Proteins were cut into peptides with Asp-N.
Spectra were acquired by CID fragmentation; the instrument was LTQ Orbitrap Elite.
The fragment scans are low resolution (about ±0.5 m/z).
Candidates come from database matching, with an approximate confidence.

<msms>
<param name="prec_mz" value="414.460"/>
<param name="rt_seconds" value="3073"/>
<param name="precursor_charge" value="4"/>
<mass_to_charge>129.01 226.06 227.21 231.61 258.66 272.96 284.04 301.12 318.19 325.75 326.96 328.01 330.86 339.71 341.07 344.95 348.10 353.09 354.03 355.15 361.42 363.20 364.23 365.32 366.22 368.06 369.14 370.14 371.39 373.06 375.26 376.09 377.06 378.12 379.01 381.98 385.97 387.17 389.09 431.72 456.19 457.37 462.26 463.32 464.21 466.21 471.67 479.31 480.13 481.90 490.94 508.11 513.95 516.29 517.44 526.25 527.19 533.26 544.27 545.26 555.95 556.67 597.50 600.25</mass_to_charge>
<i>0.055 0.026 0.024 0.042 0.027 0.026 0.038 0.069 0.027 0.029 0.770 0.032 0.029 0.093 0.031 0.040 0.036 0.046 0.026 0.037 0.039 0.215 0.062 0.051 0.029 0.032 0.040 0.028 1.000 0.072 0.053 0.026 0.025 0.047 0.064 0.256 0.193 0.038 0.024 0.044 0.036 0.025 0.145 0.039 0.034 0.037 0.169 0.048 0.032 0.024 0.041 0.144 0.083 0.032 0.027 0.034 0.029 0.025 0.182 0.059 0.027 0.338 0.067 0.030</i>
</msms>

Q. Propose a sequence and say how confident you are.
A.
1. DKYHPGYFGKVGMR - almost certain, 99%

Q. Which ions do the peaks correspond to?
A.
y3	363.20
y4	462.26
y9^2+	508.11
y10^2+	556.67
y10^3+	371.39
y12^3+	471.67
y13^3+	513.95
b4	544.27
y3 isotope	364.23
y4 isotope	463.32
b4 isotope	545.26